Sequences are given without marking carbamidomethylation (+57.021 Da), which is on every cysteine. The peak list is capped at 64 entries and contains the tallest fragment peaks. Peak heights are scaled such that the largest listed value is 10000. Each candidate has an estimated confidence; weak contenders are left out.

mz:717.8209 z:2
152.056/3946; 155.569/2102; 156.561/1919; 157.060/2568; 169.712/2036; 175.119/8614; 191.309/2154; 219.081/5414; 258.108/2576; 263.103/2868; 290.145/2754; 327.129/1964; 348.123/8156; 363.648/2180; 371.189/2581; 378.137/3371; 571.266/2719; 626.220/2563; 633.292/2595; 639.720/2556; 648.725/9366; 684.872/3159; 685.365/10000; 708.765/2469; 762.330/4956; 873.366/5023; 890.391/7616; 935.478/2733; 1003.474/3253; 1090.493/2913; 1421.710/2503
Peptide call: EGASSIQELDDDR (99%)
Mods: none | Monoisotopic mass: 1433.6270 Da | Bonds covered: 8 of 12 | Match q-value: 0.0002 | Protein's organism: Cupriavidus metallidurans | Neutral mass: 1433.627 Da | Order not shown by the fragments: E1-A3, L9-D11
Identified fragments: y1 (175.12), b3 (258.11), y2 (290.15), b4-H2O (327.13), y5 (633.29), y6 (762.33), y7-NH3 (873.37), y7 (890.39), y8 (1003.47), y9 (1090.49)

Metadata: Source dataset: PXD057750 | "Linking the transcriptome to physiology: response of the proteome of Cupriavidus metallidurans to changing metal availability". Sample organism: Cupriavidus metallidurans CH34. The peptides result from digestion with trypsin. Instrument = Orbitrap Exploris 480; fragmentation = HCD.